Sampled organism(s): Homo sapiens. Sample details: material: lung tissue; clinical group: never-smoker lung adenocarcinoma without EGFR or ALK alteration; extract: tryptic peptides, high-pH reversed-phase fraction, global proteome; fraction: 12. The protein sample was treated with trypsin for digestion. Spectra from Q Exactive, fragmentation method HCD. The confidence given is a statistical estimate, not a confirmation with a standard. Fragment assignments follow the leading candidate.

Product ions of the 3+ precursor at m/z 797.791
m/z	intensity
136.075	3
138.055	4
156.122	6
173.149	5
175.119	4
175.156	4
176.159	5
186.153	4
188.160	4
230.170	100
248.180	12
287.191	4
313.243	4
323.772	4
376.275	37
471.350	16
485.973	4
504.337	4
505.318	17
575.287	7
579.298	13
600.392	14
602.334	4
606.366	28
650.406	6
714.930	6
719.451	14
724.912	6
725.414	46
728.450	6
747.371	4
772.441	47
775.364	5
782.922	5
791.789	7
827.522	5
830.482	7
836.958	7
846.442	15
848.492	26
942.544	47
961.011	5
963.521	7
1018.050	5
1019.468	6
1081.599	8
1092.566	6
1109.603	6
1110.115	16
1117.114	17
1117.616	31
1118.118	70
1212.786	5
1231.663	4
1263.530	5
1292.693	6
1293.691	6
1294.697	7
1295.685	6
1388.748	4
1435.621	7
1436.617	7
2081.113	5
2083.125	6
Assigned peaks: {"376.275": "y1 +K(+229.16)", "505.318": "y2 +E", "606.366": "y3 +T", "719.451": "y4 +I", "848.492": "y5 +E", "963.521": "y6 +D", "1092.566": "y7 +E", "725.414": "y8++ +K(+229.16)", "782.922": "y9++ +D", "961.011": "y12++ +EQV", "471.350": "b2 +K(+229.16)I", "600.392": "b3 +E", "728.450": "b4 +Q", "827.522": "b5 +V", "942.544": "b6 +D", "650.406": "b7++ +K(+229.16)", "714.930": "b8++ +E", "772.441": "b9++ +D", "836.958": "b10++ +E", "830.482": "y5-H2O", "791.789": "p-H2O+++", "602.334": "internal-DK(+229.16)E", "230.170": "intact tag"}
Likeliest peptide: K(+229.16)IEQVDK(+229.16)EDEITEK(+229.16)
Estimated probability: 0.85
Alternative assignments: (+229.16)-KIEQVDK(+229.16)EDEITEK(+229.16) (0.15)
Intensity explained: 57%; Bonds covered: 12 of 13; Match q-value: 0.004; From protein: Nucleolar protein 58 (NOP58, Q9Y2X3); Location: 444-457; Species: Homo sapiens; Neutral mass: 2390.351 Da; Stretches of unproven order: K1-I2